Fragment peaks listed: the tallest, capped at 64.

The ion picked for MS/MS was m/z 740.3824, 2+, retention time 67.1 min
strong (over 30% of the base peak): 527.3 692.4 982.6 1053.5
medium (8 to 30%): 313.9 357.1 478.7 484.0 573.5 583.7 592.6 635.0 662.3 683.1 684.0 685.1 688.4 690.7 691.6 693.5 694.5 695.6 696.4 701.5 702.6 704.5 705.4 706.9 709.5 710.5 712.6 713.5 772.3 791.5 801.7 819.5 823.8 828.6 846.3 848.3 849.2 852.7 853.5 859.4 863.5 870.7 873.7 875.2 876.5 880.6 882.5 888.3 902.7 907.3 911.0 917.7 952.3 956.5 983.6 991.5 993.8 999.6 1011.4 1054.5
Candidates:
* [Formyl]-AVDIPHMDIEALK - 0.75
What each peak is: 527.3 [y9^2+]; 573.5 [y5]; 688.4 [y6]; 819.5 [y7]; 956.5 [y8]; 1053.5 [y9]; 1054.5 [y9 M+1]

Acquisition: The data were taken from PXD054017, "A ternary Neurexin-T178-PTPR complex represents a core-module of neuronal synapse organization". Species in the dataset: Mus musculus and Rattus norvegicus. Sample details: material: brain membrane fraction; treatment: affinity purification with anti-GBRG2; method: Orbitrap Elite, CID top10. Digested with trypsin. MS2 resolution: low (0.5 m/z tolerance).